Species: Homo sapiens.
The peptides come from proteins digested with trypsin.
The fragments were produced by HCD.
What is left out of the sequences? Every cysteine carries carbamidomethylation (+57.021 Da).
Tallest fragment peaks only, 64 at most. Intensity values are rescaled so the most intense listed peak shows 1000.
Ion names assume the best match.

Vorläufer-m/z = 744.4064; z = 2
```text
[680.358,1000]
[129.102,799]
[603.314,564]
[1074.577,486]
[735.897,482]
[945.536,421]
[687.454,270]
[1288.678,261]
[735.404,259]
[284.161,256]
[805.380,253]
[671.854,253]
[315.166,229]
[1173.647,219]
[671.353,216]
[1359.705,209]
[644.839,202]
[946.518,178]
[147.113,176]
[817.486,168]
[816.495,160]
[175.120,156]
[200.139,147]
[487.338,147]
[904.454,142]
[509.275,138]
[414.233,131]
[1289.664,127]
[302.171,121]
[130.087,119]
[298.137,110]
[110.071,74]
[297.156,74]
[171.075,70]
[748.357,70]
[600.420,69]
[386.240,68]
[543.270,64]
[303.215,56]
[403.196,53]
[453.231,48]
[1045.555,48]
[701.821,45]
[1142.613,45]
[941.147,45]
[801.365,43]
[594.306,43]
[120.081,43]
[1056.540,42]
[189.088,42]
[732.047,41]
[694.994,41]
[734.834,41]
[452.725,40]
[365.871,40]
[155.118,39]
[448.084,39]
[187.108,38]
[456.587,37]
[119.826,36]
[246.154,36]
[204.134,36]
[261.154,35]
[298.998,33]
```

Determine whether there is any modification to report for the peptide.
Nope.

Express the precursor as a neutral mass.
Computed: 1486.798 Da. Method: (m/z − 1.00728) × 2.

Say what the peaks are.
147.113 is y1, 303.215 is y2, 487.338 is y4, 600.420 is y5, 687.454 is y6, 816.495 is y7, 945.536 is y8, 1074.577 is y9, 1173.647 is y10, 1288.678 is y11, 644.839 is y11 2+, 1359.705 is y12, 680.358 is y12 2+, 200.139 is b2, 315.166 is b3, 414.233 is b4, 543.270 is b5, 801.365 is b7, 671.353 is b12 2+, 129.102 is y1-H2O, 130.087 is y1-NH3, 671.854 is y12-NH3 2+, 297.156 is b3-H2O, 298.137 is b3-NH3, 386.240 is a4, 735.404 is parent-H2O 2+, 735.897 is parent-NH3 2+

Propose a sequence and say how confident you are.
KADVEEESLALRK [99%]

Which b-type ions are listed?
b2, b3, b4, b5, b7 and b12.

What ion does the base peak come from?
The peak at m/z 680.358 is the ion y12 2+, which here means the last 12 residues (ADVEEESLALRK), charge 2+.

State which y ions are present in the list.
y1, y2, y4, y5, y6, y7, y8, y9, y10, y11 and y12.